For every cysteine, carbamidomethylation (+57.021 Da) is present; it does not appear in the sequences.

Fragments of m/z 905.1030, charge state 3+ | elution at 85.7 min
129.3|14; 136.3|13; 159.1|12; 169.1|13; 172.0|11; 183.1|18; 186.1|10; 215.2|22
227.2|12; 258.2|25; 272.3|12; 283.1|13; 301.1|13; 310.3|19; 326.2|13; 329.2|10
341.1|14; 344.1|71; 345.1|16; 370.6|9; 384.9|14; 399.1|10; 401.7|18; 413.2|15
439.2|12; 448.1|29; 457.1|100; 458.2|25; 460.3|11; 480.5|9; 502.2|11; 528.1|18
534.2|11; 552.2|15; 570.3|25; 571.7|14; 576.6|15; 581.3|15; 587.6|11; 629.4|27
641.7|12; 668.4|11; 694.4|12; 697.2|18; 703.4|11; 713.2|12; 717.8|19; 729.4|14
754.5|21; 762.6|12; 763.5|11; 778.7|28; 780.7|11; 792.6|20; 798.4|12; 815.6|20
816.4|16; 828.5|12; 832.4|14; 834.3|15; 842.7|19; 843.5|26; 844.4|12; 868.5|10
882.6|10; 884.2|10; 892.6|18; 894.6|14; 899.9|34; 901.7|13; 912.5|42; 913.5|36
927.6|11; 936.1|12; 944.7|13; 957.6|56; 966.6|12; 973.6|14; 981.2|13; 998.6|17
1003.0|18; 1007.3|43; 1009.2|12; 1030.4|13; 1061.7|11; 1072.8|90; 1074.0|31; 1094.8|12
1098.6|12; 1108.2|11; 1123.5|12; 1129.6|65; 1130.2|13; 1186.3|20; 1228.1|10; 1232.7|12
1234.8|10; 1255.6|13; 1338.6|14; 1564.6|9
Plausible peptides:
1. (+43.01)-DGQLIMVDDERFPLEPGETPQQR (favoured)
Observed mass: 2712.287 Da
Peak labels:
mz,ion
159.1,b1
344.1,b3
413.2,y3-H2O
439.2,b4-H2O
457.1,b4
458.2,b4 isotope
528.1,y4
570.3,b5
629.4,y5
798.4,y7-NH3
842.7,y14^2+
892.6,b15-H2O^2+
899.9,y15^2+
901.7,b15^2+
912.5,y8
957.6,y16^2+
1007.3,y17^2+
1030.4,b9
1072.8,y18^2+

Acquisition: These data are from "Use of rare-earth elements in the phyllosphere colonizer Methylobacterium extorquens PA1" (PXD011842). Sample from Methylorubrum extorquens PA1. Experimental condition: strain: PA1; material: bacterial cells. enzyme=trypsin. Instrument: Orbitrap Fusion, HCD. MS2 resolution: low (0.5 m/z tolerance).